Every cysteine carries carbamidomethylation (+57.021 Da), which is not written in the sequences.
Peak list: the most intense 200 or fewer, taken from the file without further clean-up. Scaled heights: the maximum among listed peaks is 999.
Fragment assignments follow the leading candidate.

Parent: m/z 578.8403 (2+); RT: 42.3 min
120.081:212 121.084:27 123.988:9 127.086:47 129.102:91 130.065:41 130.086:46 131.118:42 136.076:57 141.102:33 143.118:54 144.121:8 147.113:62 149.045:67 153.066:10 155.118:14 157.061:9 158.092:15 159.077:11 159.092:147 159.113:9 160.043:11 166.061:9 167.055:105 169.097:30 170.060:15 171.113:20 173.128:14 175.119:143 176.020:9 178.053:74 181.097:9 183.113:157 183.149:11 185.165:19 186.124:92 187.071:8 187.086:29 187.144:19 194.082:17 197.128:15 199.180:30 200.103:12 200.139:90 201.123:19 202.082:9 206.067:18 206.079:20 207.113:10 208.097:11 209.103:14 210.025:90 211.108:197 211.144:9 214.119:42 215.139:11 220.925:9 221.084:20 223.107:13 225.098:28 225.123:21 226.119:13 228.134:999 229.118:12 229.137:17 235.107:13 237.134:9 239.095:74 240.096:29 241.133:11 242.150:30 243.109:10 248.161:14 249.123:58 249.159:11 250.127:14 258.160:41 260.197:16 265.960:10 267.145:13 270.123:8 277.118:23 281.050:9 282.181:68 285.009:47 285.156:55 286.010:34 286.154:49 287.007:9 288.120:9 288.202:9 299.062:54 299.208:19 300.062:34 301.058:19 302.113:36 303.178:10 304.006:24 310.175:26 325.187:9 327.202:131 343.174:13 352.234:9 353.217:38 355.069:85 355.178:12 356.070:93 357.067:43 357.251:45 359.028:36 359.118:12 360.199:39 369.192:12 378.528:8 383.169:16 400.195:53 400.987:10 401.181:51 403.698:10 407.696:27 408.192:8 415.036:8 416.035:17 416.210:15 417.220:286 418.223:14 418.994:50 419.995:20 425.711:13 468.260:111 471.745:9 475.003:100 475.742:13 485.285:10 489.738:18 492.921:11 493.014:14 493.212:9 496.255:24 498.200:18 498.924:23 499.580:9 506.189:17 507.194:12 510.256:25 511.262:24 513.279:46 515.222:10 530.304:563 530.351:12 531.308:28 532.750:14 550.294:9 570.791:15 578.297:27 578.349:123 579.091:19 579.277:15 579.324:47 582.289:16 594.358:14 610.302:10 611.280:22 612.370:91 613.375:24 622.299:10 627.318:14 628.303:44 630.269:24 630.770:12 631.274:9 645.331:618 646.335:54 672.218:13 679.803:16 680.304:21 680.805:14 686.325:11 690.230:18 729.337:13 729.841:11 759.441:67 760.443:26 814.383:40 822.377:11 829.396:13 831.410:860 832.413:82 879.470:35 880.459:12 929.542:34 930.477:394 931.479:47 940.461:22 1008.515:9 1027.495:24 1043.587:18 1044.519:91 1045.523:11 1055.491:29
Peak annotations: 120.081 (immonium F), 121.084 (immonium F 13C), 129.102 (y1-H2O), 130.086 (y1-NH3), 147.113 (y1), 200.139 (a2), 211.108 (b2-NH3), 228.134 (b2), 229.137 (b2 13C), 249.159 (y5-H2O++), 258.160 (y5++), 260.197 (y2), 267.145 (b3-H2O), 285.156 (b3), 357.251 (y3), 594.358 (y6-H2O), 612.370 (y6), 613.375 (y6 13C), 759.441 (y7), 760.443 (y7 13C), 879.470 (b9-H2O), 880.459 (b9-NH3), 929.542 (y9), 1043.587 (y10)
Sequence: INGIFPGTPLK
Confidence in the match: secure, 99%
PTMs: none; Formula: C55H89N13O14; Share of listed intensity explained: 23%; Backbone bonds with an ion: 9 of 10; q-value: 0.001; From protein: Proline and serine-rich protein 1 (PROSER1, Q86XN7); Neutral mass: 1155.666 Da; Stretches of unproven order: G7-T8
Likely interfering peptide: LNVWDIGGQR (2+), giving 175.119 (y1), 303.178 (y2), 327.202 (b3), 360.199 (y3), 417.220 (y4), 513.279 (b4), 530.304 (y5), 645.331 (y6), 831.410 (y7), 930.477 (y8), 1044.519 (y9)

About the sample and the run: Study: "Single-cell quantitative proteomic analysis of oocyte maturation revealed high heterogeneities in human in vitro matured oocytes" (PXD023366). Origin (species): Homo sapiens. Sample conditions: material: oocyte (single cell); time: metaphase II; treatment: in vitro maturation. The protein sample was treated with trypsin for digestion. Fragmentation: HCD; instrument: Q Exactive HF.